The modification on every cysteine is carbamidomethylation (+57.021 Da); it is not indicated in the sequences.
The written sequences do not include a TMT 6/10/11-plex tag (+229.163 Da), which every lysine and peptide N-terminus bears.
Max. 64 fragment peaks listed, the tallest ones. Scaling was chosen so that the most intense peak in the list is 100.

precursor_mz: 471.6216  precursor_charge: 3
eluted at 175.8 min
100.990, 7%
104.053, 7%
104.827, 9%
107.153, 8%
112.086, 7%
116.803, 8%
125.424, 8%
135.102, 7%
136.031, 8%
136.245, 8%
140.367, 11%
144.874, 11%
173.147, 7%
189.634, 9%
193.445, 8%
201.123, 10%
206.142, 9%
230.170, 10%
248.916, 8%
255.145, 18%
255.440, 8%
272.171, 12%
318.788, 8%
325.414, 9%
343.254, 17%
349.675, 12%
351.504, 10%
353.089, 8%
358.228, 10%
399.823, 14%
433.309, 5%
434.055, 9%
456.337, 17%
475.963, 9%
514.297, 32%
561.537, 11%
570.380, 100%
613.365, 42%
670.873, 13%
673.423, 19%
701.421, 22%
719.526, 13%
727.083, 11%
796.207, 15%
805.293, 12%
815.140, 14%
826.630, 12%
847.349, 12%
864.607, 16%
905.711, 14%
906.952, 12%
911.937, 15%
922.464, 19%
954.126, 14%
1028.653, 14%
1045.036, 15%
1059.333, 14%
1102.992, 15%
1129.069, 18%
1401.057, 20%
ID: ILNMVVEIPR (confidence 0.99)
PTMs: only the fixed ones
Molecular formula: C61[13C]4H114N15[15N]O16S
Monoisotopic mass: 1411.8424 Da
Precursor error: +0.4 ppm
Bond coverage: 7 of 9
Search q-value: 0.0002
Species: Mytilus galloprovincialis
Precursor neutral mass: 1411.843 Da
Labelled peaks: 272.171: y2; 514.297: y4; 613.365: y5; 343.254: b1; 456.337: b2; 570.380: b3; 701.421: b4; 255.145: y2-17; 673.423: a4; 104.053: imm. M; 112.086: imm. R-17; 230.170: whole tag

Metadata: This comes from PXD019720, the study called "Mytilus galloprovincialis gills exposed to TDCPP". This one is from Mytilus galloprovincialis. Digestion enzyme: trypsin. Mass spectrometer used: LTQ Orbitrap Elite.